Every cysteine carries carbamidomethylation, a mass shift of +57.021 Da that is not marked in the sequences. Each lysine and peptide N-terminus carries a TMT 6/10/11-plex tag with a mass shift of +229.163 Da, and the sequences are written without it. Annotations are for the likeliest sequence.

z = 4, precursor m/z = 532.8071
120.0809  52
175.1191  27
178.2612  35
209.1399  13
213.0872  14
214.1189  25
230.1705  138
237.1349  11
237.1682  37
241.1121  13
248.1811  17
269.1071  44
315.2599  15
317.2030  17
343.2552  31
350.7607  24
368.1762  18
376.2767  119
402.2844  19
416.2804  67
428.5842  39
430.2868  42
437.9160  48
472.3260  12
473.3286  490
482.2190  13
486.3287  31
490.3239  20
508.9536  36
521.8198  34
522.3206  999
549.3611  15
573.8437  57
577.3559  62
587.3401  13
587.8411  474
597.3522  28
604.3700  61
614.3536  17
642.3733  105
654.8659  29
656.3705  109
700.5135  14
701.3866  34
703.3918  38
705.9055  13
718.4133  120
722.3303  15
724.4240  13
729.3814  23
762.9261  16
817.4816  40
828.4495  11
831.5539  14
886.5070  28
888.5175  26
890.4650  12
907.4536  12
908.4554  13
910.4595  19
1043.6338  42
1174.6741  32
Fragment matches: 376.2767 (y1) | 473.3286 (y2) | 237.1682 (y2²⁺) | 604.3700 (y3) | 718.4133 (y4) | 817.4816 (y5) | 343.2552 (b1) | 700.5135 (b2) | 350.7607 (b2²⁺) | 831.5539 (b3) | 416.2804 (b3²⁺) | 1043.6338 (b5) | 522.3206 (b5²⁺) | 1174.6741 (b6) | 587.8411 (b6²⁺) | 656.3705 (b7²⁺) | 437.9160 (b7³⁺) | 705.9055 (b8²⁺) | 762.9261 (b9²⁺) | 508.9536 (b9³⁺) | 828.4495 (b10²⁺) | 587.3401 (y3-NH3) | 701.3866 (y4-NH3) | 315.2599 (a1) | 209.1399 (internal-HV-CO) | 213.0872 (internal-PD) | 214.1189 (internal-VN) | 237.1349 (internal-HV) | 241.1121 (internal-MH-CO) | 269.1071 (internal-MH) | 368.1762 (internal-MHV) | 482.2190 (internal-MHVN) | 230.1705 (intact tag)
Assignment: LKMPDMHVNMPK (confidence 99%)
Elemental formula: C86[13C]12H165N20[15N]3O22S3; Precursor error: +0.8 ppm; Neutral mass: 2127.199 Da; Order not shown by the fragments: P4-D5

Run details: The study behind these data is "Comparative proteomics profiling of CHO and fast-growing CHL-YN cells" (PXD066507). Sample from Cricetulus griseus. Sample details: tmt channels: CHO-K1-IgG cells, CHL-YN-IgG cells, lung tissue (triplicates); fraction: 24. Digested with trypsin. MS2 spectra: HCD, acquired on Orbitrap Fusion Lumos.